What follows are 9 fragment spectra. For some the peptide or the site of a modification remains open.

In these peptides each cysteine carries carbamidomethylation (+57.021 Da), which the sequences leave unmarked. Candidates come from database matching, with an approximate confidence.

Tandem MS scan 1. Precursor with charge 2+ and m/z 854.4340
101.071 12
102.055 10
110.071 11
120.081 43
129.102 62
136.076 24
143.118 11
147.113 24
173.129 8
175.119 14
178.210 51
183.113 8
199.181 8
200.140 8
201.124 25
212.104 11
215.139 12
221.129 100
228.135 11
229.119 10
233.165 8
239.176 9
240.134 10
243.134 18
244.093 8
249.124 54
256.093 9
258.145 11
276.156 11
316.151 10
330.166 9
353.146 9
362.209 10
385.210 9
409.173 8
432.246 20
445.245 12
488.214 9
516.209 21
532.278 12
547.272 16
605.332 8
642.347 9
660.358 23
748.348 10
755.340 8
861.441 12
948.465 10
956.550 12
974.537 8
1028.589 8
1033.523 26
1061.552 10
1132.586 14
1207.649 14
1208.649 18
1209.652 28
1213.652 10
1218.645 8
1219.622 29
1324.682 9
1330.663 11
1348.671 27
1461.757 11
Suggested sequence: (ac)-VSGVDTIFAISSGIGN(deam)K
Confidence: 0.90
Explained peaks: 120.08: imm F | 129.10: y1-H2O | 147.11: y1 | 201.12: a2 | 228.14: GIG internal | 229.12: b2 | 258.15: a3 | 316.15: VDT internal | 330.17: DTI internal | 362.21: TIF internal | 385.21: b4 | 432.25: y4 | 861.44: b8 | 1132.59: b11 | 1208.65: y12 | 1219.62: b12 | 1461.76: y15-H2O

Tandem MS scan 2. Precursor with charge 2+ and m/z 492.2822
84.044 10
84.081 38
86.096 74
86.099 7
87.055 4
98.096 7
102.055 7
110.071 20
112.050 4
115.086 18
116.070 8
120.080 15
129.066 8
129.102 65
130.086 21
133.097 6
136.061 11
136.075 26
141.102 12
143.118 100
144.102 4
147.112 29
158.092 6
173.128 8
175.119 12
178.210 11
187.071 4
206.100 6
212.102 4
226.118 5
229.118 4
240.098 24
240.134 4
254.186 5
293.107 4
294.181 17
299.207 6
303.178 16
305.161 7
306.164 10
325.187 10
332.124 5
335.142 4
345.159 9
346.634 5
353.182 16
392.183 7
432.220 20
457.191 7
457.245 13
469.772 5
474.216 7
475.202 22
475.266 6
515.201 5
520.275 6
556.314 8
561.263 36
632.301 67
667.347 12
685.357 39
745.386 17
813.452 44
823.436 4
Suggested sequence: (ac)-KIN(deam)KYFK
Confidence: 0.99
Explained peaks: 84.08: imm K-NH3 | 86.10: imm L/I | 120.08: imm F | 129.10: y1-H2O | 130.09: y1-NH3 | 136.08: imm Y | 143.12: a1 | 147.11: y1 | 294.18: y2 | 457.25: y3 | 520.28: IN(deam)KY internal | 813.45: y6

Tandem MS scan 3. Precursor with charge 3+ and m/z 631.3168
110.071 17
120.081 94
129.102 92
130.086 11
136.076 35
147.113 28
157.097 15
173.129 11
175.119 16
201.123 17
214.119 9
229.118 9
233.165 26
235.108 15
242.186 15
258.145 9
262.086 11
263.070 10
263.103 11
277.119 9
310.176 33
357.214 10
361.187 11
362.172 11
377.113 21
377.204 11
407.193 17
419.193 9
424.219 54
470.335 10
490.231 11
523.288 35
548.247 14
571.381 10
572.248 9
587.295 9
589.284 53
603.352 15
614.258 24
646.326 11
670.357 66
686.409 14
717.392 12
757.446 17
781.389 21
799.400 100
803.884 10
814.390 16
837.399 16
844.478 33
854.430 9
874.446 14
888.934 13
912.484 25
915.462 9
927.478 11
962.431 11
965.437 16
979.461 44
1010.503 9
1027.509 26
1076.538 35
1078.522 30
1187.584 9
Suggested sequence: LKDFVNM(ox)DLEFVNYK at M+1
Confidence: 0.99
Explained peaks: 120.08: imm F | 129.10: y1-H2O | 130.09: y1-NH3 | 136.08: imm Y | 147.11: y1 | 201.12: DL-CO internal | 214.12: VN internal | 229.12: DL internal | 235.11: DF-CO internal | 242.19: b2 | 262.09: NM(ox) internal | 263.07: M(ox)D internal | 263.10: DF internal | 277.12: EF internal | 310.18: y2 | 357.21: b3 | 361.19: FVN internal | 362.17: DFV internal | 377.11: NM(ox)D internal | 407.19: y3-NH3 | 424.22: y3 | 490.23: b8^2 | 523.29: y4 | 603.35: b5 | 670.36: y5 | 717.39: b6 | 781.39: y6-H2O | 799.40: y6 | 912.48: y7 | 915.46: b8-CH4SO | 962.43: b8-NH3 | 979.46: b8 | 1027.51: y8

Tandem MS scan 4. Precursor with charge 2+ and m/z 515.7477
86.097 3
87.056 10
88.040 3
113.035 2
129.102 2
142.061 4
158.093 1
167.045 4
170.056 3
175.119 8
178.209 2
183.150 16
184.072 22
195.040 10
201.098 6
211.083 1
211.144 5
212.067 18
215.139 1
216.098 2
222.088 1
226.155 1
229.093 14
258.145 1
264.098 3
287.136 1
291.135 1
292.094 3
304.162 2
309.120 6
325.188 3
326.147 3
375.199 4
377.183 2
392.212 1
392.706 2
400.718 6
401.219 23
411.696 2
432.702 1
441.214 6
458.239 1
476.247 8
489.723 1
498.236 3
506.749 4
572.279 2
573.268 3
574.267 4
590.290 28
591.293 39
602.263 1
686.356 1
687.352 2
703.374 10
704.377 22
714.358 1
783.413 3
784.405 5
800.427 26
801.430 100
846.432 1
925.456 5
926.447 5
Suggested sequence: unidentified

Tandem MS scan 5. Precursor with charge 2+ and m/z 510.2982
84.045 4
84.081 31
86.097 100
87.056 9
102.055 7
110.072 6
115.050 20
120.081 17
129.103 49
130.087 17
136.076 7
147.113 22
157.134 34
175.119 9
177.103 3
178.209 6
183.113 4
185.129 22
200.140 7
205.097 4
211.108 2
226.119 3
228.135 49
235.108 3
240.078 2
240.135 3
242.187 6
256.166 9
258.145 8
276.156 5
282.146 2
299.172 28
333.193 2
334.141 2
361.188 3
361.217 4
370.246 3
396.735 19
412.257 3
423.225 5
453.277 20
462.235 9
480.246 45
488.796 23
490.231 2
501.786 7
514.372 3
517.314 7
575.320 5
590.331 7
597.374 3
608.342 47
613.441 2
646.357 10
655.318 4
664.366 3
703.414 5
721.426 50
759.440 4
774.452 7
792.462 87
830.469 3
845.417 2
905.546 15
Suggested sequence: (ac)-ALALKGFEK at M+1
Confidence: 0.90
Explained peaks: 84.05: imm E-H2O | 84.08: imm K-NH3 | 86.10: imm L/I | 102.06: imm E | 120.08: imm F | 129.10: y1-H2O | 130.09: y1-NH3 | 147.11: y1 | 157.13: LA-CO internal | 177.10: GF-CO internal | 185.13: LA internal | 205.10: GF internal | 242.19: LK internal | 258.15: y2-H2O | 276.16: y2 | 333.19: KGF internal | 334.14: GFE internal | 361.22: y6^2 | 370.25: ALKG internal | 396.74: y7^2 | 423.23: y3 | 453.28: y8^2 | 462.24: y4-H2O | 480.25: y4 | 590.33: y5-H2O | 608.34: y5 | 703.41: y6-H2O | 721.43: y6 | 774.45: y7-H2O | 792.46: y7 | 905.55: y8

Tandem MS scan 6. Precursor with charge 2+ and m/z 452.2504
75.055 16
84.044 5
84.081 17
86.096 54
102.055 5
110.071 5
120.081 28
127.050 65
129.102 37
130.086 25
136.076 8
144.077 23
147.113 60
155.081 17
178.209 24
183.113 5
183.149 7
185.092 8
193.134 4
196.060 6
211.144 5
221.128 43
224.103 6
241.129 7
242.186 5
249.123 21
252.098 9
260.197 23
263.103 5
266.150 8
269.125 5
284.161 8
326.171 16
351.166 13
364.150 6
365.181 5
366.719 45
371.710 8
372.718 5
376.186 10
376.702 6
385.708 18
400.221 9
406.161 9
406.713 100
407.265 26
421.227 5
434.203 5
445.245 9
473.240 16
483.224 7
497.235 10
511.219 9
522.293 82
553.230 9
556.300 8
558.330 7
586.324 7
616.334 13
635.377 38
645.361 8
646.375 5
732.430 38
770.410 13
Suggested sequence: (ac)-PQLN(deam)FIK at M+1
Confidence: 0.75
Could also be: (ac)-PQ(deam)LN(deam)FIK (0.15)
The extra dalton could be deamidation or an isotope peak.
Explained peaks for the leading candidate: 84.04: imm Q-NH3 | 84.08: imm K-NH3 | 86.10: imm L/I | 120.08: imm F | 129.10: y1-H2O | 130.09: y1-NH3 | 147.11: y1 | 242.19: y2-H2O | 260.20: y2 | 376.19: LN(deam)F internal | 407.27: y3 | 522.29: y4 | 635.38: y5

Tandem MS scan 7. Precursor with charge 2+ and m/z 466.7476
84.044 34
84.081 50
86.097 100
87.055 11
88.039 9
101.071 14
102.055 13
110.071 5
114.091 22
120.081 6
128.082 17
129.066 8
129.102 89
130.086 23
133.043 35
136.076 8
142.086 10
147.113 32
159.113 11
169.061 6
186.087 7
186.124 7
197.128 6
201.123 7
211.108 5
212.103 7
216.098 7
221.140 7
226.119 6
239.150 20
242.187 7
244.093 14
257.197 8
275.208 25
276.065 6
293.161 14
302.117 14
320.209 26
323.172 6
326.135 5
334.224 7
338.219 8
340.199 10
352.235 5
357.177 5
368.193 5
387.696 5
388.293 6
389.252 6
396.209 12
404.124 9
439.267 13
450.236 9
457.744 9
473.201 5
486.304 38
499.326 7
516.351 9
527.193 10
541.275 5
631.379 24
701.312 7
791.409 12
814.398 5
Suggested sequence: unknown

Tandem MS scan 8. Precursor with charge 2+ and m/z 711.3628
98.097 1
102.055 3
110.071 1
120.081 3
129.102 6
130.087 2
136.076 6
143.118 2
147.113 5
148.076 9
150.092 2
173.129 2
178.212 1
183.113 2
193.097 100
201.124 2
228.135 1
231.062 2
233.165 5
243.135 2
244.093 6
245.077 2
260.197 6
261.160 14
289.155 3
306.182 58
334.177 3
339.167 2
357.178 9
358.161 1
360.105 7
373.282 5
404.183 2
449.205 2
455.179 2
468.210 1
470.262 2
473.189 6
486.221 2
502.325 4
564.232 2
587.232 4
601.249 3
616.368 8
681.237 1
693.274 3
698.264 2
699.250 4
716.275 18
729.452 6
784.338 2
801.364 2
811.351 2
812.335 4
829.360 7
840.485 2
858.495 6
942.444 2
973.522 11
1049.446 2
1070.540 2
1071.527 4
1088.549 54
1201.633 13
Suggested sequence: no reliable match

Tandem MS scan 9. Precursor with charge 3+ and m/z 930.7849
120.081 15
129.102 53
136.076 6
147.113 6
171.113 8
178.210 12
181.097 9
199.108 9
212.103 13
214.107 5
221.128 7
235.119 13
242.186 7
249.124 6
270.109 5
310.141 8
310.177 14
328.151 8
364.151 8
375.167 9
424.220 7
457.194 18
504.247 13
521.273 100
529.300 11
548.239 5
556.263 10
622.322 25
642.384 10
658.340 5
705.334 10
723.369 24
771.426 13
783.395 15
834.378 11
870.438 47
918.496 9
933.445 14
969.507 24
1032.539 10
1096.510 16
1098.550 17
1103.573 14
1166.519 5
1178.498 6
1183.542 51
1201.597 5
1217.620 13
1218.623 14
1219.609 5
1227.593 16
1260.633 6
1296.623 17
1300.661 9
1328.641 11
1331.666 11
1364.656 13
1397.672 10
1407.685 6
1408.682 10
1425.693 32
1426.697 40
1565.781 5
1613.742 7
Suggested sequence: IKGTEIEFNANM(ox)PTEEVFTTPNYK at M+1
Confidence: 0.99
Explained peaks: 120.08: imm F | 129.10: y1-H2O | 136.08: imm Y | 147.11: y1 | 171.11: PT-CO internal | 181.10: PT-H2O internal | 199.11: PT internal | 212.10: PN internal | 221.13: FT-CO internal | 242.19: b2 | 249.12: FT internal | 310.14: PTE-H2O internal | 310.18: y2 | 328.15: PTE internal | 375.17: PNY internal | 424.22: y3 | 457.19: PTEE internal | 504.25: y4-NH3 | 521.27: y4 | 529.30: b5 | 556.26: PTEEV internal | 622.32: y5 | 642.38: b6 | 723.37: y6 | 771.43: b7 | 870.44: y7 | 918.50: b8 | 969.51: y8 | 1032.54: b9 | 1098.55: y9 | 1103.57: b10 | 1217.62: b11 | 1218.62: b11 M+1 | 1219.61: b11 M+2 | 1227.59: y10 | 1300.66: b12-CH4SO | 1328.64: y11 | 1364.66: b12 | 1407.69: y12-H2O | 1408.68: y12-H2O M+1 | 1425.69: y12 | 1426.70: y12 M+1

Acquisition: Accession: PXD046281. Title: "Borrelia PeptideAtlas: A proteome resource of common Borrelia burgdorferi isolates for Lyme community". The sample originates from Borreliella burgdorferi. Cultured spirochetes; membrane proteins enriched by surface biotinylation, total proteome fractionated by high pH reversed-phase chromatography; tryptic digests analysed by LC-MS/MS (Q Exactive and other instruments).